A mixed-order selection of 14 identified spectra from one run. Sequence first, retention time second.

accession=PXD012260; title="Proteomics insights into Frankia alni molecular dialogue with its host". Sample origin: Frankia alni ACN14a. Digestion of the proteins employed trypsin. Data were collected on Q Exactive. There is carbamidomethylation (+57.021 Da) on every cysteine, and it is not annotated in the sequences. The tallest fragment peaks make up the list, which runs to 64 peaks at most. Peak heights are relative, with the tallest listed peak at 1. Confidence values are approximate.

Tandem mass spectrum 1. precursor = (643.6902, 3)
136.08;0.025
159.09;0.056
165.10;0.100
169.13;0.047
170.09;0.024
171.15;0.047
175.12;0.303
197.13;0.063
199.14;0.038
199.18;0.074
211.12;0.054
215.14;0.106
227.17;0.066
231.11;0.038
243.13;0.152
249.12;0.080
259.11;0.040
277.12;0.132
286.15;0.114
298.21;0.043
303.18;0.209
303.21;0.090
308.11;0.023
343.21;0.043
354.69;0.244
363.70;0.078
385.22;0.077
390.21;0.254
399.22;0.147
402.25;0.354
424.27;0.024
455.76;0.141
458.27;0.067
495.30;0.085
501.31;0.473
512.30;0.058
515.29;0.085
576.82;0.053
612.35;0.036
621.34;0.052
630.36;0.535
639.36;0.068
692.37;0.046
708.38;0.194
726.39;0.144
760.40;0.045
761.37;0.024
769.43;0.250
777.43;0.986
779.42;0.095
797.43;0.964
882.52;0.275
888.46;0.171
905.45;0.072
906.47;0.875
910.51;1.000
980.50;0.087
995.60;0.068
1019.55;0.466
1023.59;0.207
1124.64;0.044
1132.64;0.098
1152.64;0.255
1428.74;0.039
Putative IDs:
  ARPVASGSALLEFEVVQR (99%)
Fragment annotation:
y1 175.12
y2 303.18
y3 402.25
y4 501.31
y5 630.36
y6 777.43
y7 906.47
y8 1019.55
y9 1132.64
b4 424.27
b5 495.30
b7 639.36
b8 726.39
b8^2 363.70
b9 797.43
b9^2 399.22
b10 910.51
b10^2 455.76
b11 1023.59
b11^2 512.30
b12 1152.64
b12^2 576.82
b14 1428.74
y2-NH3 286.15
y3-NH3 385.22
y5-H2O 612.35
y6-NH3 760.40
y7-H2O 888.46
b2-NH3 211.12
b7-H2O 621.34
b8-H2O 708.38
b8-H2O^2 354.69
b9-H2O 779.42
b9-H2O^2 390.21
a9 769.43
a10 882.52
a11 995.60
a12 1124.64
int. PV-CO 169.13
int. VV-CO 171.15
int. PV 197.13
int. VV 199.14
int. LL-CO 199.18
int. LE-CO 215.14
int. LL 227.17
int. LE 243.13
int. EF-CO 249.12
int. EF-H2O 259.11
int. EF 277.12
int. ALL 298.21
tR = 48.2 min

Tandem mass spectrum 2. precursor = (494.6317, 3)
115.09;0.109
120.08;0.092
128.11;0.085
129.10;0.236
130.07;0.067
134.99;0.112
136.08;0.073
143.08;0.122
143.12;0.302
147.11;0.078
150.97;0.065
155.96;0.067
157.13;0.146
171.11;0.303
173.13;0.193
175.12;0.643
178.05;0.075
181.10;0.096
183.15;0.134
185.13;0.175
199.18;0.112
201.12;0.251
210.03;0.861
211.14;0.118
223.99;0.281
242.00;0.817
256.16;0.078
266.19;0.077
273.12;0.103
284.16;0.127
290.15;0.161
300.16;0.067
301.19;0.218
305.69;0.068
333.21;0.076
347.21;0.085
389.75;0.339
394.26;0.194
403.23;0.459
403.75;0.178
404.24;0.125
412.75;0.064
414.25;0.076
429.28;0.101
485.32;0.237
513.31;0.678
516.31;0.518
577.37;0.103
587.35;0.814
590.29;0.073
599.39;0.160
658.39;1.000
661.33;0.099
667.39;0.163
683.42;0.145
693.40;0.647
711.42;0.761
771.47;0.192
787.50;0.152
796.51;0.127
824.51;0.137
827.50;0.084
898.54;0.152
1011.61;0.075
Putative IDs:
  VRASVPTIAALLDR (99%)
Fragment annotation:
y1 175.12
y2 290.15
y3 403.23
y4 516.31
y5 587.35
y6 658.39
y7 771.47
b4 414.25
b5 513.31
b6^2 305.69
b7 711.42
b8 824.51
b8^2 412.75
y2-NH3 273.12
b7-H2O 693.40
b7-H2O^2 347.21
b8-H2O^2 403.75
b8-NH3^2 404.24
a5 485.32
a7 683.42
a8 796.51
int. AA-CO 115.09
int. AA 143.08
int. IA-CO 157.13
int. IA 185.13
int. IAA 256.16
int. SVP 284.16
Probably mixed in: VATSLLADLGIKPGK (3+), giving y1 147.11, b2 171.11, y3 301.19, y4 429.28, y6 599.39, y8 827.50, y9 898.54, y10 1011.61
tR = 52.3 min

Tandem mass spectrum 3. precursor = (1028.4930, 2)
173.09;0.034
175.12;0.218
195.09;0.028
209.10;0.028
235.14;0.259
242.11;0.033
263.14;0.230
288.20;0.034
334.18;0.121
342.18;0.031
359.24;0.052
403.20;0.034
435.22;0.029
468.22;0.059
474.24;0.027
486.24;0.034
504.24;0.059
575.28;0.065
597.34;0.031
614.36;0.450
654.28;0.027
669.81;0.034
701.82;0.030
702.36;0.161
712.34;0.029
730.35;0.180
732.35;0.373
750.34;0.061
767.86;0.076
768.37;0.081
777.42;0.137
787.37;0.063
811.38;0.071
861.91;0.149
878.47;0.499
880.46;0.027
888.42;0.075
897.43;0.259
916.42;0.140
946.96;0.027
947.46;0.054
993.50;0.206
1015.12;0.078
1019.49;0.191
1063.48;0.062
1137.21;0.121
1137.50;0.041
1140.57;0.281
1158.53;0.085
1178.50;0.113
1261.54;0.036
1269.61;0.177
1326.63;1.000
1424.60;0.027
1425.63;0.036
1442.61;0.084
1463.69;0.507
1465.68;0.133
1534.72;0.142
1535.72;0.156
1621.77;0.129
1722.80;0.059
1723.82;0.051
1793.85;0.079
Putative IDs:
  YVATSAHGEFDTYPASAIR (99%)
Fragment annotation:
y1 175.12
y2 288.20
y3 359.24
y6 614.36
y7 777.42
y8 878.47
y9 993.50
y10 1140.57
y11 1269.61
y12 1326.63
y13 1463.69
y13^2 732.35
y14 1534.72
y14^2 767.86
y15 1621.77
y15^2 811.38
y16 1722.80
y16^2 861.91
y17 1793.85
y17^2 897.43
y18^2 946.96
b2 263.14
b3 334.18
b4 435.22
b7 730.35
b8 787.37
b9 916.42
b10 1063.48
b11 1178.50
b13 1442.61
y6-NH3 597.34
y17-H2O^2 888.42
b5-H2O 504.24
b6-H2O 575.28
b7-H2O 712.34
b12-H2O 1261.54
b13-H2O 1424.60
a2 235.14
a7 702.36
precursor-H2O^2 1019.49
int. AT 173.09
int. HG 195.09
int. AH 209.10
y14^2+i 768.37
y18^2+i 947.46
y14+i 1535.72
tR = 37.7 min

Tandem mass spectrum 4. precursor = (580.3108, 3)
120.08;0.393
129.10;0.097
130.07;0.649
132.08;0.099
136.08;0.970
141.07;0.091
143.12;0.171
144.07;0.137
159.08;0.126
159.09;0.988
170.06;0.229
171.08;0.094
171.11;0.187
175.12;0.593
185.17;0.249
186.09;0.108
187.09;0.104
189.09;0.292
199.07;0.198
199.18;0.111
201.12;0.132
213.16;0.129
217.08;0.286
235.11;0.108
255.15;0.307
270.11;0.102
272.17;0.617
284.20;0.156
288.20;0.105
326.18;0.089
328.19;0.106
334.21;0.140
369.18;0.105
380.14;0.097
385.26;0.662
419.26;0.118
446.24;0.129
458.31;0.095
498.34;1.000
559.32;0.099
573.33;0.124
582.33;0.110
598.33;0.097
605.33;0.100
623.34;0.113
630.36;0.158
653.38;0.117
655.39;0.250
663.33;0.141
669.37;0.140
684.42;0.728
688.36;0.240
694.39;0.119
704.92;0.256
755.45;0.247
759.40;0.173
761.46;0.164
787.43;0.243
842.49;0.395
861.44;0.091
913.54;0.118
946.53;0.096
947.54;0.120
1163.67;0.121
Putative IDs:
  LGLYSEYASAWLLPR (99%)
Fragment annotation:
y1 175.12
y2 272.17
y3 385.26
y4 498.34
y5 684.42
y6 755.45
y7 842.49
b2 171.11
b3 284.20
b6 663.33
y2-NH3 255.15
y5-NH3^2 334.21
a2 143.12
int. AS-H2O 141.07
int. AS 159.08
int. SE-CO 189.09
int. SE-H2O 199.07
int. SE 217.08
int. YA 235.11
int. YSE 380.14
immonium Y 136.08
immonium W 159.09
tR = 58.7 min

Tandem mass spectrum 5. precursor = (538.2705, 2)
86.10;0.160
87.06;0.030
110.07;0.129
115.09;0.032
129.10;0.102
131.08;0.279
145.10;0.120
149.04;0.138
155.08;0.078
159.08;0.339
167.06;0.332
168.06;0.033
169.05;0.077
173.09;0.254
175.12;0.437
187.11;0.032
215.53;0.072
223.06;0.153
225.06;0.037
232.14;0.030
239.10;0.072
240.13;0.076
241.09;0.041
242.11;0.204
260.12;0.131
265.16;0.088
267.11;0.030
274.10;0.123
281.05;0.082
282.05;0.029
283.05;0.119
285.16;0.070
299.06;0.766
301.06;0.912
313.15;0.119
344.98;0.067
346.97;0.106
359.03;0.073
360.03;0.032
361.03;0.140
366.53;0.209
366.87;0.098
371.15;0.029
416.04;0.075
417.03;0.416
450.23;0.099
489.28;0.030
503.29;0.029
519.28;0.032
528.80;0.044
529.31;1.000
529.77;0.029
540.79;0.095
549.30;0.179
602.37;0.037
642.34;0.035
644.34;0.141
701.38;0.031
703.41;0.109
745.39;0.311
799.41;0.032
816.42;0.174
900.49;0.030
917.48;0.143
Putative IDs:
  SATATDPAVSR (99%)
Fragment annotation:
y1 175.12
y5 529.31
y5^2 265.16
y6 644.34
y7 745.39
y8 816.42
y9 917.48
b2 159.08
b3 260.12
y9-H2O^2 450.23
b3-H2O 242.11
b4-H2O 313.15
a2 131.08
tR = 14.3 min

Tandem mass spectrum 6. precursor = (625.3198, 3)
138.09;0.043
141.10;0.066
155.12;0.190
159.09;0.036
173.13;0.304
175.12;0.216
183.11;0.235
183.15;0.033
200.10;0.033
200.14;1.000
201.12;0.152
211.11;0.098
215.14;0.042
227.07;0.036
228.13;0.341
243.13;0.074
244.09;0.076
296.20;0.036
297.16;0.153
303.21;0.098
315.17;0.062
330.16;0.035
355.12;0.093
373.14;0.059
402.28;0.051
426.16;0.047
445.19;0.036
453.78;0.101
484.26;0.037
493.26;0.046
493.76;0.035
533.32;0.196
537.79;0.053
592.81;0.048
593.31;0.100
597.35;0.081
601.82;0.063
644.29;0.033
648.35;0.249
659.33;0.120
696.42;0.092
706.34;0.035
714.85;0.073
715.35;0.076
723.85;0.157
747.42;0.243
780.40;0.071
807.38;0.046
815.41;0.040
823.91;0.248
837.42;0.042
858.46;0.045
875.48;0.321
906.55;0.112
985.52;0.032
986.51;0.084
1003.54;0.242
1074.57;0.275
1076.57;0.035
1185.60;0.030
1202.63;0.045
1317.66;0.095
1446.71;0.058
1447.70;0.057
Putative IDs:
  NLSIEDQAQQVDMVKR (99%)
Fragment annotation:
y1 175.12
y2 303.21
y3 402.28
y4 533.32
y5 648.35
y6 747.42
y7 875.48
y8 1003.54
y9 1074.57
y9^2 537.79
y10 1202.63
y10^2 601.82
y11 1317.66
y11^2 659.33
y12^2 723.85
y13^2 780.40
y14^2 823.91
b2 228.13
b3 315.17
y7-NH3 858.46
y8-H2O 985.52
y8-NH3 986.51
y8-H2O^2 493.26
y8-NH3^2 493.76
y10-NH3 1185.60
y10-H2O^2 592.81
y10-NH3^2 593.31
y12-H2O^2 714.85
y12-NH3^2 715.35
b2-NH3 211.11
b3-H2O 297.16
a2 200.14
int. LS-CO 173.13
int. LS-H2O 183.11
int. QA 200.10
int. LS 201.12
int. IE-CO 215.14
int. IE 243.13
int. DQ 244.09
int. SIE 330.16
int. EDQ-H2O 355.12
int. EDQ 373.14
int. SIED 445.19
tR = 37.5 min

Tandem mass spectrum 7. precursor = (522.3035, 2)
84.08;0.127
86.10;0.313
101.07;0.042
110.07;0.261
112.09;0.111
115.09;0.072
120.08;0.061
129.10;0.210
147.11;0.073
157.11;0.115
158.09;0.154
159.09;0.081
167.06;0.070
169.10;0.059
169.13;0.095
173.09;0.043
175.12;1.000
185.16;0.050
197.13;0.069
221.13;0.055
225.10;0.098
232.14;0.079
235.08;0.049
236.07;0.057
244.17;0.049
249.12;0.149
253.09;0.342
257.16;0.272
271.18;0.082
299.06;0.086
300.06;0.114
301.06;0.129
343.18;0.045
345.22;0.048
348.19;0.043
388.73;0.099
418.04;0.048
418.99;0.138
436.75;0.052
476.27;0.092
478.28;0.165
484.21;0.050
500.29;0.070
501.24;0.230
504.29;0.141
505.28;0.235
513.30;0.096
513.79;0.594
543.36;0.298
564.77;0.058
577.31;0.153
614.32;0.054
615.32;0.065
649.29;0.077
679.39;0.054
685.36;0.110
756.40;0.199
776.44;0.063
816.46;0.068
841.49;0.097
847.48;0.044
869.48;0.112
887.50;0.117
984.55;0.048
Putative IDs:
  RAGTDLAALR (99%)
Fragment annotation:
y1 175.12
y5 543.36
y8 816.46
y9 887.50
b5 501.24
b6 614.32
b7 685.36
b7^2 343.18
b8 756.40
b9 869.48
y1-H2O 157.11
y1-NH3 158.09
y2-NH3 271.18
b5-NH3 484.21
a9 841.49
precursor-H2O^2 513.30
precursor-NH3^2 513.79
immonium L/I 86.10
immonium R-NH3 112.09
tR = 23.4 min

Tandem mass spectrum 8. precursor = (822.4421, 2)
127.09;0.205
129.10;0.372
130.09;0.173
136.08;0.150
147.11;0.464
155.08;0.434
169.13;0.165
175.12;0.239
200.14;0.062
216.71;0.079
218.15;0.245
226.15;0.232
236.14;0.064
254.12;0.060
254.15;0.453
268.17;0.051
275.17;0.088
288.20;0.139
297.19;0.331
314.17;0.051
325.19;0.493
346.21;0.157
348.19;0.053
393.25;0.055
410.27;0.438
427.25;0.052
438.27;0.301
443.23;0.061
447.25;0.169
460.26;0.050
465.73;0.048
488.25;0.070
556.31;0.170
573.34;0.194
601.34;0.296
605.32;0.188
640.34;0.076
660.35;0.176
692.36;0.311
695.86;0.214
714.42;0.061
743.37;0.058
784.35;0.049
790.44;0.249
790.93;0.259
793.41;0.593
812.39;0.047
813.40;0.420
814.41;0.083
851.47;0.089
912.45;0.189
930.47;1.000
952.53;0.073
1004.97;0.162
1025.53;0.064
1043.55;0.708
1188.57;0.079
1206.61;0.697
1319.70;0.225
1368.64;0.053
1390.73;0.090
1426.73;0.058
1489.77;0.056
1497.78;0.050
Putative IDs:
  GPVALYLHTSGTTGAAK (99%)
Fragment annotation:
y1 147.11
y2 218.15
y4 346.21
y5 447.25
y7 605.32
y8 692.36
y9 793.41
y10 930.47
y10^2 465.73
y11 1043.55
y12 1206.61
y13 1319.70
y13^2 660.35
y14 1390.73
y14^2 695.86
b2 155.08
b3 254.15
b4 325.19
b5 438.27
b6 601.34
b7 714.42
b8 851.47
b9 952.53
b15 1426.73
b16 1497.78
y1-H2O 129.10
y1-NH3 130.09
y2-H2O 200.14
y10-H2O 912.45
y11-H2O 1025.53
b3-H2O 236.14
a2 127.09
a3 226.15
a4 297.19
a5 410.27
a6 573.34
int. PVA 268.17
int. ALY 348.19
immonium Y 136.08
tR = 32.7 min

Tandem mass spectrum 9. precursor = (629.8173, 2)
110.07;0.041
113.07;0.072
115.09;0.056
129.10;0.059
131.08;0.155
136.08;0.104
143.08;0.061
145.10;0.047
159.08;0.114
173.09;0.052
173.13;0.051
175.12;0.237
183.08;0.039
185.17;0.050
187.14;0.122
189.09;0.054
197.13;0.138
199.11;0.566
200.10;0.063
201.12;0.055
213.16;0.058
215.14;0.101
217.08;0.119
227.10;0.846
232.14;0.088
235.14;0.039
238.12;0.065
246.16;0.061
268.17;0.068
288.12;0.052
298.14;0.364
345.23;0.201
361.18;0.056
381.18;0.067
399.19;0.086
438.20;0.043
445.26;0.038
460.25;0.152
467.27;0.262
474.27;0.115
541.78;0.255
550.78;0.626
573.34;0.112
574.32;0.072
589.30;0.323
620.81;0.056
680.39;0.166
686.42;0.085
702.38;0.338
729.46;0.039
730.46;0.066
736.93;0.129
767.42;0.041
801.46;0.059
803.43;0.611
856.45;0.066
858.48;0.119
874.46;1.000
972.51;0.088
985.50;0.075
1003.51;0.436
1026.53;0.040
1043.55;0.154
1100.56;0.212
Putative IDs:
  GTPEATLEDVAR (99%)
Fragment annotation:
y1 175.12
y2 246.16
y3 345.23
y4 460.25
y5 589.30
y6 702.38
y7 803.43
y8 874.46
y9 1003.51
y10 1100.56
y10^2 550.78
b2 159.08
y8-H2O 856.45
y9-H2O 985.50
y10-H2O^2 541.78
b3-H2O 238.12
b5-H2O 438.20
a2 131.08
precursor-H2O^2 620.81
int. AT-CO 145.10
int. AT 173.09
int. TL-CO 187.14
int. TL-H2O 197.13
int. TP 199.11
int. TL 215.14
int. PE 227.10
int. PEA 298.14
int. TPEA 399.19
tR = 37.6 min

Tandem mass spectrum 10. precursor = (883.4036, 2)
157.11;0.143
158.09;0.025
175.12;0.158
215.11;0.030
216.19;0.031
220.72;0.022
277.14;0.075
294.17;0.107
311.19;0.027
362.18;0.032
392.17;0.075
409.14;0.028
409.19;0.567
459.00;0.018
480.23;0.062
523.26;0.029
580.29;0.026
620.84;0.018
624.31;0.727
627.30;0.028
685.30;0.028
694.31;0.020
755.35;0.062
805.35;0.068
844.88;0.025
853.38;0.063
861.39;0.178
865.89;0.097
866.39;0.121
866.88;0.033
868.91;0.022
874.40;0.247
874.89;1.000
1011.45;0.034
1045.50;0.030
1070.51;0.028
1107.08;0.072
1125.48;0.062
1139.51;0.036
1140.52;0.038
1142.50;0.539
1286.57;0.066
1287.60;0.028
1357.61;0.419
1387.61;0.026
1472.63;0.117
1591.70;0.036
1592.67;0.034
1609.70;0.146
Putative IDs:
  RHDAFGAGGTGDTSGFGR (99%)
Fragment annotation:
y1 175.12
y5 523.26
y6 624.31
y11 1011.45
y13 1139.51
y14 1286.57
y15 1357.61
y16 1472.63
y17 1609.70
y17^2 805.35
b2 294.17
b3 409.19
b4 480.23
b5 627.30
b7 755.35
b12 1142.50
b15 1387.61
b15^2 694.31
b17 1591.70
y1-H2O 157.11
y1-NH3 158.09
y2-NH3 215.11
y3-NH3 362.18
y17-NH3 1592.67
b2-NH3 277.14
b3-NH3 392.17
b12-NH3 1125.48
b15-H2O^2 685.30
precursor-H2O^2 874.40
precursor-NH3^2 874.89
y13+i 1140.52
tR = 22.7 min

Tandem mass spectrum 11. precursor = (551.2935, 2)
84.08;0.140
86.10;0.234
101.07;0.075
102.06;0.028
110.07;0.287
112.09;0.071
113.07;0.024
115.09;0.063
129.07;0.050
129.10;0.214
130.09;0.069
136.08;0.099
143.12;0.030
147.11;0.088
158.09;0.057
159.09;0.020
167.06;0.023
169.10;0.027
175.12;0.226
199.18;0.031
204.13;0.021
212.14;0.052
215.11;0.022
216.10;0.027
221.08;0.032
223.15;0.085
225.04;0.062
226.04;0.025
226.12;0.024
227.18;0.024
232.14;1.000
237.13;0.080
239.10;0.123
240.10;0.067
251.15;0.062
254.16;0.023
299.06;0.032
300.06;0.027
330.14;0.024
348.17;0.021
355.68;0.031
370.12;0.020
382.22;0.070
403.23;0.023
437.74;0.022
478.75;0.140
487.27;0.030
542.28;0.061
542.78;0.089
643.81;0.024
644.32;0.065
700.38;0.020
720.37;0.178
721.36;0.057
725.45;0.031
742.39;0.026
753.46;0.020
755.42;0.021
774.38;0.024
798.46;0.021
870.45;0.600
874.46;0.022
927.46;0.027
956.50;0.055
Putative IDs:
  GAPRPYLDGR (99%)
Fragment annotation:
y1 175.12
y2 232.14
y6 720.37
y8^2 487.27
b2 129.07
b3 226.12
b4 382.22
b7 755.42
b8 870.45
b9 927.46
y1-NH3 158.09
y2-NH3 215.11
y3-NH3 330.14
y8-NH3 956.50
y8-NH3^2 478.75
a2 101.07
precursor-H2O^2 542.28
precursor-NH3^2 542.78
int. AP 169.10
int. PR 254.16
int. PRPYLD 742.39
immonium L/I 86.10
immonium R-NH3 112.09
immonium Y 136.08
tR = 19.7 min

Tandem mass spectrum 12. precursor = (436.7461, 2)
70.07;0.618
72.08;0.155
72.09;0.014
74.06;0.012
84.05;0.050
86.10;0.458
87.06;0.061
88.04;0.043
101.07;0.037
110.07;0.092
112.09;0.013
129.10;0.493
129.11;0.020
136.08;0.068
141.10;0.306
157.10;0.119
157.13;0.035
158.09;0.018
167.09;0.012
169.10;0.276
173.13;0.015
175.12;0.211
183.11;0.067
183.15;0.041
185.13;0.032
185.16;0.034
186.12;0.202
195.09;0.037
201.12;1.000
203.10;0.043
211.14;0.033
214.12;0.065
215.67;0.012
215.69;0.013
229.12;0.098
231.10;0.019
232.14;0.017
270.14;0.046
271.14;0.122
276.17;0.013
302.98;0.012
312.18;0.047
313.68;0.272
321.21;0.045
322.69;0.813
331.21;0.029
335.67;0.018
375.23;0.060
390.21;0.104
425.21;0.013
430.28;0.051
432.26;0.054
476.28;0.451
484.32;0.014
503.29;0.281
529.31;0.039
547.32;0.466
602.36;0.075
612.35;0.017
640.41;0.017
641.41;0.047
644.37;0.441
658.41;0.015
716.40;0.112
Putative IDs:
  DLPATTVR (99%)
Fragment annotation:
y1 175.12
y3 375.23
y4 476.28
y5 547.32
y6 644.37
y6^2 322.69
b2 229.12
y1-NH3 158.09
y5-H2O 529.31
y6-H2O^2 313.68
a1 88.04
a2 201.12
int. PA-CO 141.10
int. PA 169.10
int. LP-CO 183.15
int. TT 203.10
int. LP 211.14
int. PAT 270.14
immonium P 70.07
immonium V 72.08
immonium T 74.06
immonium L/I 86.10
immonium R-NH3 112.09
immonium R 129.11
tR = 26.2 min

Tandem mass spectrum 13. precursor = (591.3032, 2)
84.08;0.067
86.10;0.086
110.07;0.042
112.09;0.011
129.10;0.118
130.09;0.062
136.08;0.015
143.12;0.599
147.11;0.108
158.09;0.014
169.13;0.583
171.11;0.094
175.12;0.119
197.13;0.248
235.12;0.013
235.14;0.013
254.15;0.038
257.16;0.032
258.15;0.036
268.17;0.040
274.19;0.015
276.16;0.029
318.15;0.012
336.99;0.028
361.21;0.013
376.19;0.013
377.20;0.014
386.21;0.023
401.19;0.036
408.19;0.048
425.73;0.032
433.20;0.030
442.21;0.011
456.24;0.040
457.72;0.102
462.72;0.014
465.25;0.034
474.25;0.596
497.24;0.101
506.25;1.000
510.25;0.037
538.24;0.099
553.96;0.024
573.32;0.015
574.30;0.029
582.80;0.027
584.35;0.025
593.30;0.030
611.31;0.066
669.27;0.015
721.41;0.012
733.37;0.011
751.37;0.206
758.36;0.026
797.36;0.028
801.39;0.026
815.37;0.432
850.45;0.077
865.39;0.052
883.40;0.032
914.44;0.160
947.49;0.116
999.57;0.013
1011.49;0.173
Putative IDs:
  GIPVGM[Oxidation]HPTEK (99%)
Fragment annotation:
y1 147.11
y2 276.16
y3 377.20
y4 474.25
y5 611.31
y7 815.37
y7^2 408.19
y8 914.44
y8^2 457.72
y9 1011.49
y9^2 506.25
b2 171.11
b3 268.17
y1-H2O 129.10
y1-NH3 130.09
y2-H2O 258.15
y4-H2O 456.24
y5-H2O 593.30
y7-CH4SO 751.37
y7-H2O 797.36
y7-CH4SO^2 376.19
y8-CH4SO 850.45
y8-CH4SO^2 425.73
y9-H2O^2 497.24
a2 143.12
int. PV-CO 169.13
int. PV 197.13
int. HP 235.12
int. PVG 254.15
int. PVGM[Oxidation] 401.19
int. PVGM[Oxidation]H 538.24
immonium K-NH3 84.08
immonium L/I 86.10
immonium H 110.07
tR = 15.2 min

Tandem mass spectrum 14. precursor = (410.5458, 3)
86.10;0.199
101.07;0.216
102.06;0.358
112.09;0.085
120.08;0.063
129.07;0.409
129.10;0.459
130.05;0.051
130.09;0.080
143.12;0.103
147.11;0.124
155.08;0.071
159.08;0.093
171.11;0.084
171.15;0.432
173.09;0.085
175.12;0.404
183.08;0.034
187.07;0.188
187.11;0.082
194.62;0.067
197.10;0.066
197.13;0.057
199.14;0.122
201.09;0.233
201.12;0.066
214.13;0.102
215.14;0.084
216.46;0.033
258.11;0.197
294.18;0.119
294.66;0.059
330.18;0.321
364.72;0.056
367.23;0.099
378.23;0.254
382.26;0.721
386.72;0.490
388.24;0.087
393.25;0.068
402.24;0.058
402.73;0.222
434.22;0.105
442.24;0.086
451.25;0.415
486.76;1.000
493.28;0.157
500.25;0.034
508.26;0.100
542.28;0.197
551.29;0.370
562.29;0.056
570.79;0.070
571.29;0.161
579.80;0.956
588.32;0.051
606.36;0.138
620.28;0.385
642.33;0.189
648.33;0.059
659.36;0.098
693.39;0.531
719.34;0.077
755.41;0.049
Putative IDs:
  AGEAEIAAEGRR (99%)
Fragment annotation:
y1 175.12
y3 388.24
y3^2 194.62
y5 588.32
y5^2 294.66
y6 659.36
y6^2 330.18
y7^2 386.72
y8^2 451.25
y9^2 486.76
y10^2 551.29
y11^2 579.80
b2 129.07
b3 258.11
y4-NH3 500.25
y5-NH3 571.29
y6-NH3 642.33
y7-NH3 755.41
y8-H2O^2 442.24
y10-H2O^2 542.28
y11-H2O^2 570.79
a2 101.07
int. GE-CO 159.08
int. EA-CO 173.09
int. EA-H2O 183.08
int. GE 187.07
int. EA 201.09
int. GR 214.13
immonium L/I 86.10
immonium E 102.06
immonium R-NH3 112.09
tR = 14.7 min